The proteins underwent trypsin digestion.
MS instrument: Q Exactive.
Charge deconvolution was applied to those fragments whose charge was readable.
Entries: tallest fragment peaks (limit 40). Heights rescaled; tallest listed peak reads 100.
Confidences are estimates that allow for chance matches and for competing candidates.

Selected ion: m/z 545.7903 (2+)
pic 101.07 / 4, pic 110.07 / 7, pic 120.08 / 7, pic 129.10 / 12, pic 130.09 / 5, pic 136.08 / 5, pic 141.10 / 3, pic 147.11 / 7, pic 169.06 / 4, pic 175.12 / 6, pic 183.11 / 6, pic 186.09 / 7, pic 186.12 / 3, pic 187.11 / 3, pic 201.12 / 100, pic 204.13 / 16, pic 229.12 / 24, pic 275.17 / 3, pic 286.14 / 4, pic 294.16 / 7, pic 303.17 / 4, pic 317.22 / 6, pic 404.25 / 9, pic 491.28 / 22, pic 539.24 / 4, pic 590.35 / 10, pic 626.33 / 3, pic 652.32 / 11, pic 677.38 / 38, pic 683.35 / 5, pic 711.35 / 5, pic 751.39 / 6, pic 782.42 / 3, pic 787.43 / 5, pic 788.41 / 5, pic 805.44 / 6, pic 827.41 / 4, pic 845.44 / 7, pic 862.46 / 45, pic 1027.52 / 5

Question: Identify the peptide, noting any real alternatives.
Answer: DLGQSVSSLGK, probability 99%

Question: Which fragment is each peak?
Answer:
147.11: y1
204.13: y2
317.22: y3
404.25: y4
491.28: y5
590.35: y6
677.38: y7
805.44: y8
862.46: y9
229.12: b2
286.14: b3
129.10: y1-H2O
130.09: y1-NH3
186.12: y2-H2O
187.11: y2-NH3
787.43: y8-H2O
788.41: y8-NH3
845.44: y9-NH3
201.12: a2
186.09: int. GQ
101.07: imm(Q)

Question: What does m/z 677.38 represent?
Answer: That peak, m/z 677.38, is y7: the last 7 residues (SVSSLGK), charge 1+.

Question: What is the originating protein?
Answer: Uncharacterized protein (Tb11.02.0010, Q386R9), residues 94 to 104.